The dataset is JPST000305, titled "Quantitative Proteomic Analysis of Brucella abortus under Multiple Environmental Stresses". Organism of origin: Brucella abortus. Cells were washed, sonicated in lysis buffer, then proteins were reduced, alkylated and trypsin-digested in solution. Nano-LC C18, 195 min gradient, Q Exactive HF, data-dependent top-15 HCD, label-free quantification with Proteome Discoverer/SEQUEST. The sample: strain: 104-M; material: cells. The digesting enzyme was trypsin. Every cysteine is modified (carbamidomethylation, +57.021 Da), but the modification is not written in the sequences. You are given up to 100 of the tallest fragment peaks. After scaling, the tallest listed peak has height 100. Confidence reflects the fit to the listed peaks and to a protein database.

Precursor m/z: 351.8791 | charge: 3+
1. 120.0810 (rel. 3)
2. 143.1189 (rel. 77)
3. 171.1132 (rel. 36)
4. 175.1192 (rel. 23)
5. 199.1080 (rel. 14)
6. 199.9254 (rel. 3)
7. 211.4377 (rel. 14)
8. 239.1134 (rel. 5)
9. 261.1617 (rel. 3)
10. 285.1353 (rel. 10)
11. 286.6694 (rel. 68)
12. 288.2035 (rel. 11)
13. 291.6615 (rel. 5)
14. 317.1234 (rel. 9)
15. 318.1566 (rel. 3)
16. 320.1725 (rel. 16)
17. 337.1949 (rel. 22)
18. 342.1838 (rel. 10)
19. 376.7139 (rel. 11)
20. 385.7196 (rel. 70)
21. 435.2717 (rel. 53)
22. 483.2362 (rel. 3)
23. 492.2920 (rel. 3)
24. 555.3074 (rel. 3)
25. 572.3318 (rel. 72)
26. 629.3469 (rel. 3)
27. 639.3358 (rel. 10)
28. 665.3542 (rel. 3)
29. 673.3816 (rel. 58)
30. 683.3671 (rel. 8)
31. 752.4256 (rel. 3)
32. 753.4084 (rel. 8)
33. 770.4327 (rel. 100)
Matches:
1. IGIPTHFIR 0.99
Mods: none
Monoisotopic mass: 1052.6131 Da
Error: +2.2 ppm
Share of listed intensity explained: 88%
Bonds covered: 7 of 8
Identified fragments: {"770.4327": "y(6)", "143.1189": "a(2)", "572.3318": "y(4)", "385.7196": "y(6)^2", "286.6694": "y(4)^2", "673.3816": "y(5)", "435.2717": "y(3)", "171.1132": "b(2)", "175.1192": "y(1)", "337.1949": "y(5)^2", "199.1080": "int PT", "376.7139": "y(6)-H2O^2", "288.2035": "y(2)", "285.1353": "int HF", "753.4084": "y(6)-NH3", "239.1134": "int TH", "555.3074": "y(4)-NH3", "752.4256": "y(6)-H2O", "483.2362": "int PTHF", "120.0810": "imm(F)", "261.1617": "int FI"}